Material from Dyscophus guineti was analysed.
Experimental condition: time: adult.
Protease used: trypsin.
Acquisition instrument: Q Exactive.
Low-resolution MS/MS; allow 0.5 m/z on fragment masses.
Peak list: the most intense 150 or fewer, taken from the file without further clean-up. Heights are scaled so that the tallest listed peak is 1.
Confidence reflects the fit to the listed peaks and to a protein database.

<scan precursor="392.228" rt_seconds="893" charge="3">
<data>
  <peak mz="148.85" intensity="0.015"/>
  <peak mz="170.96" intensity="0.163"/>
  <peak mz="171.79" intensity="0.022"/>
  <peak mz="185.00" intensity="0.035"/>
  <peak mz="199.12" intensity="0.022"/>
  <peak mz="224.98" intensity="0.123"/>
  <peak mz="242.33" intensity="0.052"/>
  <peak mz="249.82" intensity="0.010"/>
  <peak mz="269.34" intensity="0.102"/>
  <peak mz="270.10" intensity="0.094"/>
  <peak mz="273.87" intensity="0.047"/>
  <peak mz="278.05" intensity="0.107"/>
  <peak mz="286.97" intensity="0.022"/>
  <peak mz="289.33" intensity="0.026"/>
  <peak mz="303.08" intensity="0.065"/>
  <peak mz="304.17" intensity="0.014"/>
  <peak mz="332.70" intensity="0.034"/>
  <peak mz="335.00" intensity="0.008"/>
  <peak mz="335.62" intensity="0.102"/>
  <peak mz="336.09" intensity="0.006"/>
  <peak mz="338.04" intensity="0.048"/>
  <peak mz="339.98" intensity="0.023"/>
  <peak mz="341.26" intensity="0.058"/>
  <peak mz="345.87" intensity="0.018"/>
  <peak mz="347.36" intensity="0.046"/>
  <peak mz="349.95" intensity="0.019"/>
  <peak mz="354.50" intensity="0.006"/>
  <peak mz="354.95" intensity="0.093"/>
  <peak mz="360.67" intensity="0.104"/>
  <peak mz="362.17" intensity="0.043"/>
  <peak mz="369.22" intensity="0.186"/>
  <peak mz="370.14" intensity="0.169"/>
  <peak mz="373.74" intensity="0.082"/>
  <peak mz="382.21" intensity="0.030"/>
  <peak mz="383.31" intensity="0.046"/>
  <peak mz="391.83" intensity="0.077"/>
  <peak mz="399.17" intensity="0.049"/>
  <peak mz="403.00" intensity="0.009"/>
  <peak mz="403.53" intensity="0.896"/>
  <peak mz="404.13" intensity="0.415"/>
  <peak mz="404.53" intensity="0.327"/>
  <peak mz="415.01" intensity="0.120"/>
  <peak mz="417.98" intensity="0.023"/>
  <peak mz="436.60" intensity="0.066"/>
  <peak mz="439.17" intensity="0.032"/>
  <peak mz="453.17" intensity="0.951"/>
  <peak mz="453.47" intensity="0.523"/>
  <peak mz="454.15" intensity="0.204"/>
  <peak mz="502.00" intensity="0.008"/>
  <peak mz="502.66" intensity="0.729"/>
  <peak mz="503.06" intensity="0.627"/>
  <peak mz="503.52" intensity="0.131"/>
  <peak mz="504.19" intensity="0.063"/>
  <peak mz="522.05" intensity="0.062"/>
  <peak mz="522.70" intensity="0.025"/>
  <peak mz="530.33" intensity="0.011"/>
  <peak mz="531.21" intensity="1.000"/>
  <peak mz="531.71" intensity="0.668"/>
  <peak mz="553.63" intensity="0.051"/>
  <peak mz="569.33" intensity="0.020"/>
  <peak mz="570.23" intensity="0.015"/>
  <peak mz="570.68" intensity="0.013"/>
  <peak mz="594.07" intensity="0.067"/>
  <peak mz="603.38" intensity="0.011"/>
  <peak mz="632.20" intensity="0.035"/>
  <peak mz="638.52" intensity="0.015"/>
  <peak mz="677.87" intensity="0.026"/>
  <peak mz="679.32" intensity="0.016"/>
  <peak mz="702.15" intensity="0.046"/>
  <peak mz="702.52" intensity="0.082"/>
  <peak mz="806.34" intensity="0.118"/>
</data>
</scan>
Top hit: LGVVPPGHDRK 0.99
Modifications: none | Theoretical neutral mass: 1173.6618 Da | Source protein: PRIT domain-containing protein (A0AAU7BBB6) | Position in protein: 3204-3214 | Residues whose order the peaks leave open: P5-G7, H8-D9, R10-K11
Identified fragments:
- y2, 303.08
- y4²⁺, 278.05
- y7, 806.34
- y7²⁺, 403.53
- y8²⁺, 453.17
- y9²⁺, 502.66
- y9³⁺, 335.62
- y10²⁺, 531.21
- b2, 170.96
- b4, 369.22
- y6²⁺ or y10³⁺, 354.95